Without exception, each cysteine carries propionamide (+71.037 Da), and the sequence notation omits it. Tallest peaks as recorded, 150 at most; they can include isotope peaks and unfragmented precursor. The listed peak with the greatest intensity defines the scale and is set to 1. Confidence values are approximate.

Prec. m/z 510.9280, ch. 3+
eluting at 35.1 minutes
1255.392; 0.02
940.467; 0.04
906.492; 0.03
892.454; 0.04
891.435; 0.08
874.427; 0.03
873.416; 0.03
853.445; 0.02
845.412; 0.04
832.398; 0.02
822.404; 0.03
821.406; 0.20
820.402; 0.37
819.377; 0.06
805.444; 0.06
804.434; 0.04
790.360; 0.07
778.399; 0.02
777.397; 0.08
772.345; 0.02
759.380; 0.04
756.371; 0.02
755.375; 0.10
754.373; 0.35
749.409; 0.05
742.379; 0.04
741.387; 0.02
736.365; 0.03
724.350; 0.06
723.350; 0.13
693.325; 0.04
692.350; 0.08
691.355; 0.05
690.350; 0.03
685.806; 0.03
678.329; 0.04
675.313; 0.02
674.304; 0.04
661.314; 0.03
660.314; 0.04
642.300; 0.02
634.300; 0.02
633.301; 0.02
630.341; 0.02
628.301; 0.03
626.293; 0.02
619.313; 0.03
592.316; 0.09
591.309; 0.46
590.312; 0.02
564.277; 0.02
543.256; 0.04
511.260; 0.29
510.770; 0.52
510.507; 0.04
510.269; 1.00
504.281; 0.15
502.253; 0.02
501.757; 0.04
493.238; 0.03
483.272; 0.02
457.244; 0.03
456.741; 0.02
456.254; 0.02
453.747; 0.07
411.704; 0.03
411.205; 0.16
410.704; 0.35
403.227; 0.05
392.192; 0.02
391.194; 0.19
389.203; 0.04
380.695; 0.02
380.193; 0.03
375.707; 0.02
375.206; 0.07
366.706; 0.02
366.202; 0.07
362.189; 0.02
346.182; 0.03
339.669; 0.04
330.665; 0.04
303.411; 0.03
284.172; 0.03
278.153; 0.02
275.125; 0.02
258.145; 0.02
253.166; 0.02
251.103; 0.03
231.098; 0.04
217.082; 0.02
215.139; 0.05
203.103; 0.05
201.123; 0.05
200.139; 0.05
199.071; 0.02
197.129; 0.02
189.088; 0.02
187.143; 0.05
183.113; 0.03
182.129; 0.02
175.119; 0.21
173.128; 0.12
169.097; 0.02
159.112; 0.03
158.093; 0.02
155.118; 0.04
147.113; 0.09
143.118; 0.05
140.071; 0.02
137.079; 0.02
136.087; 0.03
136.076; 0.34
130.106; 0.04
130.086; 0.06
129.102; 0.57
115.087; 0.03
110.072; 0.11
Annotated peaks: [(175.119, "y_1 +R"), (391.194, "y_3 +SE"), (504.281, "y_4 +I"), (754.373, "y_6 +YS"), (853.445, "y_7 +V"), (633.301, "y_11++"), (403.227, "b_3 +KHH"), (591.309, "b_5 +TS"), (678.329, "b_6 +S"), (339.669, "b_6++"), (777.397, "b_7 +V"), (389.203, "b_7++"), (940.467, "b_8 +Y"), (158.093, "y_1-NH3"), (736.365, "y_6-H2O"), (693.325, "y_12-NH3++"), (660.314, "b_6-H2O"), (330.665, "b_6-H2O++"), (759.380, "b_7-H2O"), (380.193, "b_7-H2O++"), (749.409, "a_7"), (110.072, "immonium H"), (136.076, "immonium Y"), (137.079, "immonium Y iso1"), (380.695, "b_7-H2O++ iso1"), (592.316, "b_5 iso1"), (661.314, "b_6-H2O iso1"), (755.375, "y_6 iso1"), (778.399, "b_7 iso1")]
Plausible peptides:
  KHHTSSVYSISER, probability 0.99
Mods: none; Formula: C65H103N21O22; Theoretical neutral mass: 1529.7587 Da; Precursor error: +2.3 ppm; Matched intensity: 29%; Taxon: Homo sapiens; Precursor neutral mass: 1529.762 Da; Order taken from the database: K1-H2, T4-S5, S11-E12

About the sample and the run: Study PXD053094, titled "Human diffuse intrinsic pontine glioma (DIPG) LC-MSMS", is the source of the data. Sample source (organism): Homo sapiens. Recorded for this sample: material: anti-Flag immunoprecipitate from whole-cell lysate; extract: Flag affinity pull-down, SDS-PAGE gel bands. Digestion enzyme: trypsin. Spectra were recorded on Q Exactive HF using HCD fragmentation.